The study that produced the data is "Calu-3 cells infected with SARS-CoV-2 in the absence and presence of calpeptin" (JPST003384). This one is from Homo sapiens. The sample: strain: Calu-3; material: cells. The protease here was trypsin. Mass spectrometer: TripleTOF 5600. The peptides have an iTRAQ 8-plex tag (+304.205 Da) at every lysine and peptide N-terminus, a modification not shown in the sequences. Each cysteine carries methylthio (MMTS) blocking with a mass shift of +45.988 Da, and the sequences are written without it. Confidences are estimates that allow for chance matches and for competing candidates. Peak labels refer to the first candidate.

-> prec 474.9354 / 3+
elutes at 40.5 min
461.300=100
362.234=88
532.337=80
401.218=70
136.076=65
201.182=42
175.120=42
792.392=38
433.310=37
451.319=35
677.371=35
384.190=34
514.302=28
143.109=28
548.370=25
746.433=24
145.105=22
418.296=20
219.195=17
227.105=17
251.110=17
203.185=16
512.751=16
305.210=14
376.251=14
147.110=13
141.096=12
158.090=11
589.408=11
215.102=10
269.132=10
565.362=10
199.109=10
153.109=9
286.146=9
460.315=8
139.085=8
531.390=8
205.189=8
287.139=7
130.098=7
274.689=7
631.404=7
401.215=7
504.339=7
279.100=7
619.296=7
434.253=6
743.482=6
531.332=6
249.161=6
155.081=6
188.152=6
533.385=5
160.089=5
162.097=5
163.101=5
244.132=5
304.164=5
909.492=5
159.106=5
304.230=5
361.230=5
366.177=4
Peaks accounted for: 175.120 is y1 +R, 304.164 is y2 +E, 401.215 is y3 +P, 514.302 is y4 +L, 677.371 is y5 +Y, 792.392 is y6 +D, 362.234 is b1 +G, 461.300 is b2 +V, 532.337 is b3 +A, 631.404 is b4 +V, 746.433 is b5 +D, 909.492 is b6 +Y, 158.090 is y1-NH3, 286.146 is y2-H2O, 287.139 is y2-NH3, 384.190 is y3-NH3, 433.310 is a2, 504.339 is a3, 215.102 is internal VD, 136.076 is Y immonium, 305.210 is whole tag
Peptide matches:
  GVAVDYLPER [99%]
Mods: only the fixed ones; Chemical formula: C57[13C]7H103N16[15N]O19; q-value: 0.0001; Organism: Homo sapiens